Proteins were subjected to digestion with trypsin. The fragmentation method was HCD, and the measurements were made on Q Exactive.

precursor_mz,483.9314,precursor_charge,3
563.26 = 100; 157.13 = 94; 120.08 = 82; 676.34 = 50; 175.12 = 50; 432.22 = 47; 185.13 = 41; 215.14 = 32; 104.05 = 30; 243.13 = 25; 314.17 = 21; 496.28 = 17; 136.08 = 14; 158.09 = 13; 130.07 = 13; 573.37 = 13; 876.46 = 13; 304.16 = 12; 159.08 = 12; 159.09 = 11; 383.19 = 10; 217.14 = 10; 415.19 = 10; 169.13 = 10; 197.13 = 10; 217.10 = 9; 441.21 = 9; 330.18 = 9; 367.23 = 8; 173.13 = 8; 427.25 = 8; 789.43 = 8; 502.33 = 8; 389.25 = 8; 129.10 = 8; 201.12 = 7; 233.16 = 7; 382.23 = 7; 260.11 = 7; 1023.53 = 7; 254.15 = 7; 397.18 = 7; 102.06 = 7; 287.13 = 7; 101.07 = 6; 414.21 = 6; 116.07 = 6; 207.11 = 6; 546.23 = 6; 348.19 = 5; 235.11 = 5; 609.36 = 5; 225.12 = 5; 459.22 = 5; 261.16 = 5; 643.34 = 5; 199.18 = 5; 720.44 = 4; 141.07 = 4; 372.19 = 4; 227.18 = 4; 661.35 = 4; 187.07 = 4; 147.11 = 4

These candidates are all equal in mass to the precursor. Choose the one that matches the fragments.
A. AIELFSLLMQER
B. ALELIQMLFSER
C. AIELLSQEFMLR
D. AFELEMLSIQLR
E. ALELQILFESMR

Answer: A

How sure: 99%
Fragment matches:
| m/z | ion |
|---|---|
| 101.07 | Q immonium |
| 102.06 | E immonium |
| 104.05 | M immonium |
| 120.08 | F immonium |
| 157.13 | a2 |
| 158.09 | y1-NH3 |
| 173.13 | internal SL-CO |
| 175.12 | y1 |
| 185.13 | b2 |
| 199.18 | internal LL-CO |
| 201.12 | internal SL |
| 207.11 | internal FS-CO |
| 215.14 | internal IE-CO |
| 217.10 | internal FS-H2O |
| 225.12 | internal IE-H2O |
| 227.18 | internal LL |
| 233.16 | internal LF-CO |
| 235.11 | internal FS |
| 243.13 | internal IE |
| 260.11 | internal MQ |
| 261.16 | internal LF |
| 287.13 | y2-NH3 |
| 304.16 | y2 |
| 314.17 | b3 |
| 330.18 | internal LFS-H2O |
| 348.19 | internal LFS |
| 414.21 | y3-H2O |
| 415.19 | y3-NH3 |
| 427.25 | b4 |
| 432.22 | y3 |
| 546.23 | y4-NH3 |
| 563.26 | y4 |
| 643.34 | b6-H2O |
| 661.35 | b6 |
| 676.34 | y5 |
| 789.43 | y6 |
| 876.46 | y7 |
| 1023.53 | y8 |
Likely also present: DADDEWFALTLR (3+), giving b2 187.07, y3 389.25, y4 502.33, y5 573.37, y6 720.44